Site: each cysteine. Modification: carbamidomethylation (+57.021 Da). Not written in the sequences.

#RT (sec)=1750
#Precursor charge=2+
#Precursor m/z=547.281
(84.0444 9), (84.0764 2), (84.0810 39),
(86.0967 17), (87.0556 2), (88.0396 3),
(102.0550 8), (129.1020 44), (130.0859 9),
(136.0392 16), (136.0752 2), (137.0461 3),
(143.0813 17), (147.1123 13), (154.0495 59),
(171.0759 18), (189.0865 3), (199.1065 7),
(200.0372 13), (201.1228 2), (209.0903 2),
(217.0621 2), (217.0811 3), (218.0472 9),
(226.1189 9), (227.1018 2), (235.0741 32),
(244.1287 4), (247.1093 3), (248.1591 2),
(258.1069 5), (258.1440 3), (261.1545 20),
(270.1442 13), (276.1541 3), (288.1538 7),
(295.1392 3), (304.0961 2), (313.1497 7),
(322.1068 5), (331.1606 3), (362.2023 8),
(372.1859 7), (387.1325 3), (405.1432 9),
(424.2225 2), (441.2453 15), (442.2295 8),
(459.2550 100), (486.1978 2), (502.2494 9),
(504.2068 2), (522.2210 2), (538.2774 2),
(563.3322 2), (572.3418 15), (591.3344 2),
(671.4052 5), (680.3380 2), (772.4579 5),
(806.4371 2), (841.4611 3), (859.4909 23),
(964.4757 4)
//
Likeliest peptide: SM[+15.9949]STVIPTNK (prob. 0.99)
Modifications: oxidation on M2
Matched intensity: 68%
Bond coverage: 8 of 9
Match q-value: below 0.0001
Order not shown by the fragments: S1-M2
Annotation:
| m/z | ion |
|---|---|
| 459.2550 | y4 |
| 129.1020 | y1-H2O |
| 84.0810 | imm(K-NH3) |
| 235.0741 | b2 |
| 859.4909 | y8 |
| 261.1545 | y2 |
| 171.0759 | b2-CH4SO |
| 86.0967 | imm(L/I) |
| 572.3418 | y5 |
| 441.2453 | y4-H2O |
| 270.1442 | STV-H2O internal |
| 147.1123 | y1 |
| 405.1432 | b4-H2O |
| 130.0859 | y1-NH3 |
| 442.2295 | y4-NH3 |
| 362.2023 | y3 |
| 288.1538 | STV internal |
| 313.1497 | PTN internal |
| 199.1065 | PT internal |
| 258.1069 | b3-CH4SO |
| 772.4579 | y7 |
| 671.4052 | y6 |
| 322.1068 | b3 |
| 244.1287 | y2-NH3 |
| 295.1392 | PTN-H2O internal |
| 189.0865 | ST internal |
| 504.2068 | b5-H2O |
| 304.0961 | b3-H2O |
| 201.1228 | TV internal |
| 87.0556 | imm(N) |
| 217.0621 | b2-H2O |
| 538.2774 | prec-H2O^2+ |
| 522.2210 | b5 |

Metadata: organism=Mytilus edulis. Recorded for this sample: material: digestive gland mitochondria; extract: phosphoprotein enrichment; treatment: normoxic control. Protease: trypsin. Instrument of acquisition: Q Exactive.